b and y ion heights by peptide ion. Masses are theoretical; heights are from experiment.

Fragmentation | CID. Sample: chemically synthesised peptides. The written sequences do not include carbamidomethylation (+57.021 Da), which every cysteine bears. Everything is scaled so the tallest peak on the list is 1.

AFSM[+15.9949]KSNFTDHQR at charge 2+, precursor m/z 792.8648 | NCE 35
```
303.178, 0.12 "y2"
306.145, 0.02 "b3"
402.193, 0.01 "y6(2+)"
440.236, 1.00 "y3"
453.180, 0.04 "b4"
465.213, 0.02 "b8(2+)"
502.731, 0.03 "y8(2+)"
555.263, 0.11 "y4"
566.778, 0.04 "y9(2+)"
581.275, 0.07 "b5"
641.780, 0.01 "b11(2+)"
656.311, 0.13 "y5"
668.307, 0.09 "b6"
683.812, 0.34 "y11(2+)"
757.346, 0.11 "y12(2+)"
782.350, 0.06 "b7"
803.379, 0.09 "y6"
917.422, 0.20 "y7"
929.419, 0.07 "b8"
1004.454, 0.63 "y8"
1030.466, 0.05 "b9"
1132.549, 0.06 "y9"
1145.493, 0.57 "b10"
1279.585, 0.02 "y10"
1282.552, 0.07 "b11"
1366.617, 0.02 "y11"
1410.611, 0.07 "b12"
```

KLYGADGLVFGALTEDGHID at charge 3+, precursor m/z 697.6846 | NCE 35
```
203.128, 0.01 "b3(2+)"
221.108, 0.01 "y4(2+)"
242.186, 0.02 "b2"
247.129, 0.06 "y2"
267.158, 0.01 "b5(2+)"
343.143, 0.02 "y6(2+)"
353.182, 0.01 "b7(2+)"
384.188, 0.07 "y3"
393.667, 0.04 "y7(2+)"
405.250, 0.02 "b3"
409.724, 0.02 "b8(2+)"
441.209, 0.20 "y4"
450.209, 0.07 "y8(2+)"
459.258, 0.08 "b9(2+)"
462.271, 0.01 "b4"
485.727, 0.02 "y9(2+)"
514.238, 0.07 "y10(2+)"
532.792, 0.06 "b10(2+)"
533.308, 0.12 "b5"
556.236, 0.34 "y5"
561.303, 0.09 "b11(2+)"
587.772, 0.27 "y11(2+)"
596.822, 0.40 "b12(2+)"
637.307, 0.03 "y12(2+)"
648.335, 0.11 "b6"
653.364, 1.00 "b13(2+)"
685.279, 0.63 "y6"
703.888, 0.12 "b14(2+)"
705.357, 0.07 "b7"
722.359, 0.01 "y14(2+)"
768.409, 0.48 "b15(2+)"
786.326, 0.81 "y7"
815.391, 0.01 "y16(2+)"
818.441, 0.14 "b8"
825.922, 0.34 "b16(2+)"
854.433, 0.18 "b17(2+)"
899.411, 0.21 "y8"
917.509, 0.32 "b9"
922.963, 0.84 "b18(2+)"
925.434, 0.11 "y18(2+)"
970.448, 0.08 "y9"
979.505, 0.63 "b19(2+)"
981.976, 0.05 "y19(2+)"
1027.469, 0.12 "y10"
1064.578, 0.13 "b10"
1121.599, 0.05 "b11"
1174.537, 0.06 "y11"
1192.636, 0.11 "b12"
1273.606, 0.01 "y12"
1305.720, 0.01 "b13"
1406.768, 0.01 "b14"
1443.711, 0.01 "y14"
1535.810, 0.01 "b15"
```

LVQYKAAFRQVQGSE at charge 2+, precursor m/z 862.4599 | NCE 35
```
292.114, 0.04 "y3"
341.218, 0.16 "b3"
402.204, 0.12 "y7(2+)"
420.173, 0.11 "y4"
461.263, 0.01 "b8(2+)"
504.282, 0.09 "b4"
511.257, 0.01 "y9(2+)"
519.241, 0.03 "y5"
539.314, 0.02 "b9(2+)"
546.775, 0.03 "y10(2+)"
603.343, 0.03 "b10(2+)"
610.823, 0.10 "y11(2+)"
632.377, 0.06 "b5"
647.299, 0.03 "y6"
652.877, 0.06 "b11(2+)"
692.354, 0.13 "y12(2+)"
703.414, 0.21 "b6"
716.907, 0.34 "b12(2+)"
745.417, 0.08 "b13(2+)"
756.384, 0.23 "y13(2+)"
774.451, 0.21 "b7"
788.933, 0.27 "b14(2+)"
803.401, 0.28 "y7"
805.918, 0.06 "y14(2+)"
921.519, 0.10 "b8"
950.469, 0.38 "y8"
1021.506, 0.55 "y9"
1077.620, 0.15 "b9"
1092.543, 1.00 "y10"
1205.679, 0.11 "b10"
1220.638, 0.31 "y11"
1304.747, 0.40 "b11"
1383.702, 0.17 "y12"
1432.806, 0.02 "b12"
1489.827, 0.01 "b13"
1511.760, 0.03 "y13"
1576.859, 0.01 "b14"
```

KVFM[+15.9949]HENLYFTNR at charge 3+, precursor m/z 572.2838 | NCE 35
```
175.119, 0.03 "y1"
188.123, 0.01 "b3(2+)"
228.171, 0.02 "b2"
269.143, 0.02 "y4(2+)"
289.162, 0.03 "y2"
330.170, 0.03 "b5(2+)"
350.674, 0.05 "y5(2+)"
375.239, 0.01 "b3"
390.210, 0.25 "y3"
394.692, 0.12 "b6(2+)"
407.216, 0.02 "y6(2+)"
451.713, 0.31 "b7(2+)"
464.238, 0.02 "y7(2+)"
508.255, 0.59 "b8(2+)"
522.274, 0.03 "b4"
537.278, 1.00 "y4"
589.787, 0.33 "b9(2+)"
597.289, 0.13 "y9(2+)"
659.333, 0.11 "b5"
663.321, 0.17 "b10(2+)"
670.806, 0.07 "y10(2+)"
700.341, 0.89 "y5"
713.845, 0.04 "b11(2+)"
744.340, 0.41 "y11(2+)"
770.866, 0.03 "b12(2+)"
788.376, 0.10 "b6"
793.875, 0.74 "y12(2+)"
813.425, 0.17 "y6"
902.419, 0.05 "b7"
927.468, 0.16 "y7"
1015.503, 0.06 "b8"
1056.511, 0.03 "y8"
1178.566, 0.01 "b9"
1193.570, 0.02 "y9"
1340.605, 0.01 "y10"
```

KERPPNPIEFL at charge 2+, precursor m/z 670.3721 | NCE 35
```
258.145, 0.02 "b2"
279.170, 0.11 "y2"
361.701, 0.02 "b6(2+)"
408.213, 0.04 "y3"
410.227, 0.03 "b7(2+)"
414.246, 0.16 "b3"
466.769, 0.17 "b8(2+)"
511.299, 0.02 "b4"
521.297, 0.03 "y4"
531.291, 0.70 "b9(2+)"
541.803, 0.02 "y9(2+)"
604.825, 1.00 "b10(2+)"
606.325, 0.03 "y10(2+)"
608.352, 0.01 "b5"
618.350, 0.23 "y5"
722.394, 0.37 "b6"
732.393, 0.01 "y6"
819.447, 0.01 "b7"
829.445, 0.01 "y7"
926.498, 0.18 "y8"
932.531, 0.31 "b8"
1061.574, 0.21 "b9"
1082.599, 0.07 "y9"
1208.642, 0.01 "b10"
1211.642, 0.08 "y10"
```

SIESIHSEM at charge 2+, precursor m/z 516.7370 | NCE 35
```
150.058, 0.03 "y1"
201.123, 0.29 "b2"
252.100, 0.01 "y4(2+)"
279.101, 0.01 "y2"
330.166, 0.10 "b3"
334.174, 0.01 "b6(2+)"
352.158, 0.01 "y6(2+)"
366.133, 0.03 "y3"
416.679, 0.15 "y7(2+)"
417.198, 0.15 "b4"
442.211, 0.14 "b8(2+)"
473.221, 0.02 "y8(2+)"
503.192, 0.10 "y4"
530.282, 0.01 "b5"
616.276, 0.05 "y5"
667.341, 0.04 "b6"
703.308, 0.26 "y6"
754.373, 0.01 "b7"
832.351, 1.00 "y7"
883.416, 0.35 "b8"
945.435, 0.01 "y8"
```

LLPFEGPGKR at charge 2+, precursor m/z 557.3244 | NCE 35
```
175.119, 0.01 "y1"
227.175, 0.02 "b2"
303.214, 0.01 "y2"
322.180, 0.01 "y6(2+)"
324.228, 0.01 "b3"
360.235, 0.01 "y3"
395.714, 0.01 "y7(2+)"
444.240, 1.00 "y8(2+)"
457.288, 0.02 "y4"
470.269, 0.01 "b9(2+)"
471.297, 0.01 "b4"
500.782, 0.06 "y9(2+)"
514.310, 0.06 "y5"
600.339, 0.02 "b5"
643.352, 0.03 "y6"
657.361, 0.01 "b6"
754.413, 0.01 "b7"
790.421, 0.01 "y7"
811.435, 0.01 "b8"
887.473, 0.15 "y8"
939.530, 0.01 "b9"
1000.557, 0.01 "y9"
```

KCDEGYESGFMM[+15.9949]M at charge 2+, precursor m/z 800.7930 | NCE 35
```
289.133, 0.01 "b2"
297.094, 0.25 "y2"
377.147, 0.02 "b6(2+)"
404.160, 0.06 "b3"
428.134, 0.27 "y3"
485.185, 0.01 "b8(2+)"
533.202, 0.10 "b4"
575.203, 0.08 "y4"
587.229, 0.02 "b10(2+)"
590.224, 0.05 "b5"
632.224, 0.21 "y5"
652.750, 0.15 "b11(2+)"
719.256, 0.50 "y6"
726.267, 1.00 "b12(2+)"
753.287, 0.53 "b6"
848.299, 0.38 "y7"
882.330, 0.62 "b7"
969.362, 0.34 "b8"
1011.362, 0.05 "y8"
1026.383, 0.13 "b9"
1068.384, 0.18 "y9"
1173.452, 0.50 "b10"
1197.426, 0.06 "y10"
1304.492, 0.59 "b11"
1312.453, 0.02 "y11"
1451.528, 0.01 "b12"
```

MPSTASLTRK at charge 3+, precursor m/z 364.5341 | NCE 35
```
147.113, 0.02 "y1"
152.111, 0.01 "y2(2+)"
202.634, 0.01 "y3(2+)"
229.101, 0.01 "b2"
259.176, 0.01 "y4(2+)"
302.692, 0.01 "y5(2+)"
303.214, 0.01 "y2"
316.133, 0.01 "b3"
338.211, 0.01 "y6(2+)"
388.735, 0.01 "y7(2+)"
404.262, 0.02 "y3"
417.180, 0.04 "b4"
432.251, 0.12 "y8(2+)"
473.245, 0.04 "b9(2+)"
480.777, 1.00 "y9(2+)"
488.217, 0.02 "b5"
517.346, 0.01 "y4"
575.249, 0.01 "b6"
604.378, 0.01 "y5"
675.415, 0.01 "y6"
688.333, 0.01 "b7"
776.462, 0.01 "y7"
863.495, 0.01 "y8"
```

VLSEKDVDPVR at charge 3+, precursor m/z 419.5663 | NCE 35
```
175.119, 0.01 "y1"
186.124, 0.04 "y3(2+)"
213.160, 0.18 "b2"
243.637, 0.01 "y4(2+)"
274.187, 0.01 "y2"
279.168, 0.01 "b5(2+)"
293.171, 0.01 "y5(2+)"
300.192, 0.01 "b3"
336.682, 0.01 "b6(2+)"
350.685, 0.01 "y6(2+)"
371.240, 0.12 "y3"
386.216, 0.01 "b7(2+)"
414.732, 0.01 "y7(2+)"
429.234, 0.01 "b4"
443.729, 0.05 "b8(2+)"
479.254, 0.02 "y8(2+)"
486.267, 0.02 "y4"
492.256, 0.01 "b9(2+)"
522.770, 1.00 "y9(2+)"
557.329, 0.01 "b5"
579.312, 0.13 "y10(2+)"
585.336, 0.01 "y5"
672.356, 0.01 "b6"
700.362, 0.01 "y6"
771.425, 0.01 "b7"
828.457, 0.01 "y7"
886.452, 0.01 "b8"
983.504, 0.01 "b9"
```

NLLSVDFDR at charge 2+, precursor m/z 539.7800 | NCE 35
```
175.119, 0.01 "y1"
228.134, 0.25 "b2"
290.146, 0.02 "y2"
326.158, 0.01 "y5(2+)"
341.218, 0.44 "b3"
369.674, 0.01 "y6(2+)"
426.217, 0.05 "y7(2+)"
428.250, 0.11 "b4"
437.214, 0.06 "y3"
482.759, 0.03 "y8(2+)"
527.319, 0.04 "b5"
552.241, 0.25 "y4"
642.346, 0.03 "b6"
651.310, 0.23 "y5"
738.342, 1.00 "y6"
789.414, 0.01 "b7"
851.426, 0.92 "y7"
904.441, 0.01 "b8"
964.510, 0.01 "y8"
```

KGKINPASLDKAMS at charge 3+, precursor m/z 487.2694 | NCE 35
```
186.124, 0.01 "b2"
214.155, 0.01 "b4(2+)"
237.090, 0.02 "y2"
271.176, 0.01 "b5(2+)"
276.128, 0.01 "y5(2+)"
308.127, 0.01 "y3"
314.219, 0.01 "b3"
319.703, 0.01 "b6(2+)"
332.670, 0.24 "y6(2+)"
355.221, 0.63 "b7(2+)"
376.186, 0.05 "y7(2+)"
398.737, 0.11 "b8(2+)"
411.705, 0.02 "y8(2+)"
427.303, 0.18 "b4"
436.222, 0.23 "y4"
455.279, 0.12 "b9(2+)"
460.231, 0.27 "y9(2+)"
512.793, 0.07 "b10(2+)"
517.253, 0.01 "y10(2+)"
541.346, 0.07 "b5"
551.249, 0.21 "y5"
573.795, 0.01 "y11(2+)"
576.840, 0.06 "b11(2+)"
612.359, 0.25 "b12(2+)"
637.842, 0.02 "y12(2+)"
638.398, 0.02 "b6"
664.333, 0.20 "y6"
666.353, 0.40 "y13(2+)"
677.879, 1.00 "b13(2+)"
709.436, 0.04 "b7"
751.365, 0.89 "y7"
796.468, 0.02 "b8"
822.403, 0.03 "y8"
909.552, 0.01 "b9"
919.455, 0.02 "y9"
1024.579, 0.01 "b10"
1033.498, 0.01 "y10"
1146.582, 0.01 "y11"
```

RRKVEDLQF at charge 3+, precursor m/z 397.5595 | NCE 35
```
157.108, 0.01 "b2(2+)"
166.086, 0.14 "y1"
221.156, 0.01 "b3(2+)"
270.690, 0.01 "b4(2+)"
294.145, 0.01 "y2"
313.210, 0.01 "b2"
335.211, 0.01 "b5(2+)"
392.725, 0.01 "b6(2+)"
407.229, 0.01 "y3"
441.304, 0.01 "b3"
449.267, 0.22 "b7(2+)"
513.296, 1.00 "b8(2+)"
522.256, 0.03 "y4"
540.373, 0.01 "b4"
651.298, 0.01 "y5"
669.415, 0.01 "b5"
750.367, 0.01 "y6"
784.442, 0.01 "b6"
878.462, 0.01 "y7"
897.526, 0.01 "b7"
```

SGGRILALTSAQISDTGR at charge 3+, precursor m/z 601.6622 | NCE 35
```
175.119, 0.01 "y1"
202.082, 0.01 "b3"
232.140, 0.03 "y2"
268.127, 0.01 "y5(2+)"
324.669, 0.02 "y6(2+)"
328.198, 0.01 "b7(2+)"
333.188, 0.09 "y3"
358.183, 0.01 "b4"
384.740, 0.03 "b8(2+)"
388.698, 0.08 "y7(2+)"
424.217, 0.04 "y8(2+)"
435.264, 0.07 "b9(2+)"
448.215, 0.35 "y4"
467.733, 0.05 "y9(2+)"
471.267, 0.02 "b5"
478.780, 0.07 "b10(2+)"
514.298, 0.12 "b11(2+)"
518.257, 0.11 "y10(2+)"
535.247, 1.00 "y5"
574.799, 0.04 "y11(2+)"
578.328, 0.66 "b12(2+)"
584.352, 0.11 "b6"
610.318, 0.01 "y12(2+)"
634.870, 0.70 "b13(2+)"
648.331, 0.39 "y6"
655.389, 0.05 "b7"
666.859, 0.01 "y13(2+)"
678.386, 0.31 "b14(2+)"
723.402, 0.01 "y14(2+)"
735.899, 0.14 "b15(2+)"
768.473, 0.13 "b8"
776.390, 0.36 "y7"
786.423, 0.16 "b16(2+)"
801.452, 0.01 "y15(2+)"
814.934, 0.06 "b17(2+)"
847.427, 0.07 "y8"
858.474, 0.01 "y17(2+)"
869.520, 0.10 "b9"
934.459, 0.05 "y9"
956.552, 0.04 "b10"
1027.589, 0.06 "b11"
1035.506, 0.02 "y10"
1148.591, 0.01 "y11"
1155.648, 0.03 "b12"
1219.628, 0.01 "y12"
1268.732, 0.01 "b13"
```